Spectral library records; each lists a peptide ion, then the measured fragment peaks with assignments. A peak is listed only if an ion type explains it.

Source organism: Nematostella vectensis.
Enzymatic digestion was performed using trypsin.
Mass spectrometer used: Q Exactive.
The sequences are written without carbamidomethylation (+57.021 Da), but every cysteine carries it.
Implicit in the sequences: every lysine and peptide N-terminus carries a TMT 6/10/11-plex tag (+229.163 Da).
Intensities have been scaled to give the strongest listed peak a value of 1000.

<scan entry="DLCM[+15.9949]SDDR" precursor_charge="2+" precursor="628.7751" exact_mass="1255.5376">
<MZ>112.087 158.092 175.118 230.169 273.118 290.145 345.196 430.285 458.280 492.203 590.314 618.309 701.346 735.270 788.377 848.353 903.404 967.401 1018.432</MZ>
<I>77 106 775 145 90 1000 217 56 130 33 62 162 64 37 44 161 473 42 162</I>
<label>"imm(R-NH3)" "y_1-NH3" "y_1" "cleaved tag" "y_2-NH3" "y_2" "b_1" "a_2" "b_2" "y_4" "a_3" "b_3" "b_4-CH4SO" "y_6-CH4SO" "b_5-CH4SO" "y_7-CH4SO" "b_6-CH4SO" "b_6" "b_7-CH4SO"</label>
</scan>
Estimated probability: 99%